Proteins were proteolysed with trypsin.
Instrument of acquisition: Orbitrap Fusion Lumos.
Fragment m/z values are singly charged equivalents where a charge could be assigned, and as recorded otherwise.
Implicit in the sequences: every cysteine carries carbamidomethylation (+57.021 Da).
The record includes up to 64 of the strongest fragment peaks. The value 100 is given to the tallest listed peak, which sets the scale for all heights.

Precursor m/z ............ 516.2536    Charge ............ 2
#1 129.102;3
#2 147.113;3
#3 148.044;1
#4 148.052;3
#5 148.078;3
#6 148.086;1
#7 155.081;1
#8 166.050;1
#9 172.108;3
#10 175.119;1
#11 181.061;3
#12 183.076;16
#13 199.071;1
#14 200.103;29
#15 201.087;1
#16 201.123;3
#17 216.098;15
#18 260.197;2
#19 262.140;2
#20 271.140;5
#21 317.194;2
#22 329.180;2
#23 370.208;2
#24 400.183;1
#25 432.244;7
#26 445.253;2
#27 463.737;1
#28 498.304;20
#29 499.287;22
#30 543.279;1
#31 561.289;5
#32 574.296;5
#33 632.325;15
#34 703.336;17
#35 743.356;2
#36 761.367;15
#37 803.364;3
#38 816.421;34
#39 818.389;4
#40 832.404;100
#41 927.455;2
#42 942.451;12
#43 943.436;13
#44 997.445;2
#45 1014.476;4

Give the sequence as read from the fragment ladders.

The 2+ precursor ion, m/z 516.2536, has neutral mass 1030.493 Da.

y ions, from the C-terminus, starting at water plus a proton (19.018):
y1 147.113: +128.095 = K
y2 262.140: +115.027 = D
y4 432.244: +170.104 = a gap (could be A + V, or G + L/I, in either order)
y5 561.289: +129.045 = E
y6 632.325: +71.036 = A
y7 761.367: +129.042 = E
y8 832.404: +71.037 = A
Final y -> MH+: 199.10 = a gap (could be A + Q, in either order)

b series (read from the N-terminus; start 1.007, a proton):
b2 200.103: +199.096 = a gap (could be A + Q, in either order)
b3 271.140: +71.037 = A
b4 400.183: +129.043 = E

Result: [199.096]AEAE[170.104]DK, incomplete where a mass is shown.

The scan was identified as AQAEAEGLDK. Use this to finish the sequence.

Gap 199.096 -> AQ (199.096)
Gap 170.104 -> GL (170.106)
Its calculated mass is 1030.493 Da, and the precursor gives 1030.493.

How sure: 0.99
Annotated peaks:
832.404,y8
200.103,b2
183.076,b2-NH3
632.325,y6
761.367,y7
943.436,y9-NH3
942.451,y9-H2O
432.244,y4
271.140,b3
561.289,y5
147.113,y1
172.108,a2
129.102,y1-H2O
262.140,y2
743.356,y7-H2O
400.183,b4
201.087,internal AE
543.279,y5-H2O